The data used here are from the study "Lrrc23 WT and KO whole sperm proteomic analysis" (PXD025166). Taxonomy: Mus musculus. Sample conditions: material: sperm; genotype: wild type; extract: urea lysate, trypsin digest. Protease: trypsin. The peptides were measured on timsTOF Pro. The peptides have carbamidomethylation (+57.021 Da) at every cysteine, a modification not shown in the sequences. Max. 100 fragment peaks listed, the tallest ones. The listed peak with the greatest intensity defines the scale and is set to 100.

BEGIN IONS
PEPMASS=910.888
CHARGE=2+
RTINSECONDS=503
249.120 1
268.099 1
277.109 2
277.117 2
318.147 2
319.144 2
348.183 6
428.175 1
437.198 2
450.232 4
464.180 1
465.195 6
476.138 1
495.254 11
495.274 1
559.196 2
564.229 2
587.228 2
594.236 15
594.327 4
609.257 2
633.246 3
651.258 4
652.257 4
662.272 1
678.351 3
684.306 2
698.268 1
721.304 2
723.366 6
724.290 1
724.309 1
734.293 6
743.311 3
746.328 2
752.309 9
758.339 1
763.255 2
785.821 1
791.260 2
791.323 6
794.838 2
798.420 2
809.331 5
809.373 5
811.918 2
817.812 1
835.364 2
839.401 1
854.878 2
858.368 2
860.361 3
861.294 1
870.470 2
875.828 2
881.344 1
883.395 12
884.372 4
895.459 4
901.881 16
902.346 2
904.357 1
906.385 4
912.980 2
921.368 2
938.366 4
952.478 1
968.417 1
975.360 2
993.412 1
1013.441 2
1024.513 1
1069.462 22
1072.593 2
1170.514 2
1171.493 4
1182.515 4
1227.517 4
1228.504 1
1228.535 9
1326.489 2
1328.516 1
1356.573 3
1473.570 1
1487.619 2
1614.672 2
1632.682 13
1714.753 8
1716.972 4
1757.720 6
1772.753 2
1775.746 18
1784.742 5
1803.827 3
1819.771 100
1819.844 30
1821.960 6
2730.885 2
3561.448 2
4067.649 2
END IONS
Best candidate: TSFEEGTGECEVFSKN
Match confidence: almost certain
Could also be: n/a
Modified residues: only the fixed ones; Monoisotopic mass: 1819.7571 Da; Matched intensity: 35%; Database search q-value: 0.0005; Species: Mus musculus; Neutral mass: 1819.761 Da; Peptide ends: one end was not made by the enzyme; Order not shown by the fragments: S14-N16
Matched peaks:
m/z 318.147: b3-H2O
m/z 348.183: y3
m/z 465.195: b4
m/z 495.254: y4
m/z 594.236: b5
m/z 594.327: y5
m/z 633.246: b6-H2O
m/z 651.258: b6
m/z 723.366: y6
m/z 724.309: a7
m/z 734.293: b7-H2O
m/z 743.311: y13++
m/z 752.309: b7
m/z 791.323: b8-H2O
m/z 809.331: b8
m/z 860.361: y15++
m/z 883.395: y7
m/z 901.881: prec-H2O++
m/z 938.366: b9
m/z 1069.462: y9
m/z 1170.514: y10
m/z 1227.517: y11
m/z 1356.573: y12
m/z 1473.570: b13
m/z 1614.672: y14-H2O
m/z 1632.682: y14